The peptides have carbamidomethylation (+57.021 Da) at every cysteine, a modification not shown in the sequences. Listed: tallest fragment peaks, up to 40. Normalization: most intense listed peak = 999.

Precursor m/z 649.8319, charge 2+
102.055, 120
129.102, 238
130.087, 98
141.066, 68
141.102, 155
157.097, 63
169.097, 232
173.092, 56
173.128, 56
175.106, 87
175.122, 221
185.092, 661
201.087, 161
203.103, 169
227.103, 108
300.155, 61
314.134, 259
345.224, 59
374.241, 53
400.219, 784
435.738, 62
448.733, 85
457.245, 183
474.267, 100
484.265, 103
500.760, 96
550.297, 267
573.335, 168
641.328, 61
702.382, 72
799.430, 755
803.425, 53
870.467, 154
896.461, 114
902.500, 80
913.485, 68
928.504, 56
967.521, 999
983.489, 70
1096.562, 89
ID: TTEPAPEVEVAR
Confidence: very strong
Elemental formula: C55H91N15O21
Theoretical neutral mass: 1297.6514 Da
Backbone bonds with an ion: 9 of 11
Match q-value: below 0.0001
From protein: Type I restriction enzyme endonuclease subunit (FRAAL4994, Q0RFV5)
Organism: Frankia alni
Precursor neutral mass: 1297.649 Da
Stretches of unproven order: V10-A11
Assignments:
175.122: y1
345.224: y3
474.267: y4
573.335: y5
702.382: y6
799.430: y7
400.219: y7²⁺
870.467: y8
435.738: y8²⁺
967.521: y9
484.265: y9²⁺
1096.562: y10
203.103: b2
457.245: y4-NH3
185.092: b2-H2O
314.134: b3-H2O
175.106: a2
141.102: internal-PA-CO
169.097: internal-PA
227.103: internal-EP
300.155: internal-EVA
102.055: E immonium

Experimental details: The sample was obtained from Frankia alni ACN14a. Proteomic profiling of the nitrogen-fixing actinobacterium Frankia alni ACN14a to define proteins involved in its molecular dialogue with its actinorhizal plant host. The peptides come from proteins digested with trypsin. Data were collected on Q Exactive.